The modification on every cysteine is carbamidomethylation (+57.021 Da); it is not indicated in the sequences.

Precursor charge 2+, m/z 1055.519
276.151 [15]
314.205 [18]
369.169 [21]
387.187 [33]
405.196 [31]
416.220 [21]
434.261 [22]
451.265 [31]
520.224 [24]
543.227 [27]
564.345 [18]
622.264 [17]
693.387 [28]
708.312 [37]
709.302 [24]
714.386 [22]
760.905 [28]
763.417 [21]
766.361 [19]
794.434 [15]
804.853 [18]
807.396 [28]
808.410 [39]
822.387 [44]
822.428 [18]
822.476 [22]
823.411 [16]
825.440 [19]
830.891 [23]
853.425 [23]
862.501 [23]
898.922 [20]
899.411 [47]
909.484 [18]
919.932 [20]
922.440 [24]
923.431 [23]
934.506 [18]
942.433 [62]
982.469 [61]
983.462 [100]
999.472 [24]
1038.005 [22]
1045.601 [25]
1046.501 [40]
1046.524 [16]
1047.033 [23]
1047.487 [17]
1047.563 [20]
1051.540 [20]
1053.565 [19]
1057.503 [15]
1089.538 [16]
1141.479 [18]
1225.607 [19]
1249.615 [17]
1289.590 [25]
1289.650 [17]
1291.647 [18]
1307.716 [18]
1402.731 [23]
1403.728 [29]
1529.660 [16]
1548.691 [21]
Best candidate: LLSHLEETQHTISTDEEK 99%
Formula: C89H144N24O35 | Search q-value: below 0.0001 | Order not fixed by the main ion series: T8-Q9, S13-T14
Interpreted peaks:
mz,ion
942.433,y16^2
982.469,b17^2
708.312,y6
387.187,y3-H2O
405.196,y3
451.265,b4
1403.728,b12+i
693.387,b6
922.440,y8
520.224,y4
1047.033,p-H2O^2+i
853.425,b15^2
1402.731,b12
898.922,y15^2
1051.540,b9
564.345,b5
314.205,b3
822.428,b7
1289.650,b11
1046.524,p-H2O^2
1529.660,y13-NH3
276.151,y2
794.434,a7

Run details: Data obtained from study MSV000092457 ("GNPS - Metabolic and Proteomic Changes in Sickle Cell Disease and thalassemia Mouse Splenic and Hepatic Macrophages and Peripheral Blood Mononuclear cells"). Material from Mus musculus was analysed. Sample conditions: material: spleen macrophages; health: beta-thalassemia; genotype: Hbbth3/+ (heterozygous beta1/beta2 globin deletion). Digestion: trypsin. MS used: timsTOF Pro 2.